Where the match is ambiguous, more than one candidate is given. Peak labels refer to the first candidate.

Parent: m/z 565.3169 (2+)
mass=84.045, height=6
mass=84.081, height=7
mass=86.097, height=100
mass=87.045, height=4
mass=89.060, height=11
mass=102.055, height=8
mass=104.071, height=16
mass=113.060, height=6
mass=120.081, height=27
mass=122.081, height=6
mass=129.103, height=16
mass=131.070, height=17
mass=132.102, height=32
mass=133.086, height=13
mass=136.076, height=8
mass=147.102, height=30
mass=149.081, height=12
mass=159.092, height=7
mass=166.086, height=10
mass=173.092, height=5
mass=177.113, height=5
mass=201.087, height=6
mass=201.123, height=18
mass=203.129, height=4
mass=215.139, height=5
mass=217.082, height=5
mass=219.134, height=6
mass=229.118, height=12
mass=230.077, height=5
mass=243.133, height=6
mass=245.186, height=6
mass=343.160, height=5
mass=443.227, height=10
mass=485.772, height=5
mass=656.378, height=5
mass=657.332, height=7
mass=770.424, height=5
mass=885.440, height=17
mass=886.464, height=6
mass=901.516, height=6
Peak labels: y1 at 132.102 | y2 at 245.186 | y7 at 901.516 | b2 at 229.118 | b5 at 656.378 | b6 at 770.424 | b7 at 885.440 | b7^2 at 443.227 | a2 at 201.123 | internal-ND at 230.077 | internal-LND at 343.160 | Imm-E-H2O at 84.045 | Imm-K-NH3 at 84.081 | Imm-L/I at 86.097 | Imm-E at 102.055 | Imm-W at 159.092
Proposed peptide: VEKWLNDLL (confidence 99%)
Modifications: none; Monoisotopic mass: 1128.6179 Da; Precursor mass error: +1.2 ppm; Matched intensity: 51%; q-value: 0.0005; Protein's organism: Homo sapiens; Observed mass: 1128.619 Da; Stretches of unproven order: V1-E2, K3-L5

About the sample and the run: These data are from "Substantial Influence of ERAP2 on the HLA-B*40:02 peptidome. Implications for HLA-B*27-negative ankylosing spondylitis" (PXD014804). Origin (species): Homo sapiens. Conditions of this sample: strain: HMy2.C1R transfected with HLA-B*40:02; material: B lymphoblastoid cells; extract: HLA class I-bound peptides (W6/32 immunoaffinity, acid elution). Data were acquired on peptides that had not been treated with a protease. Precursors were fragmented using HCD; instrument: Q Exactive.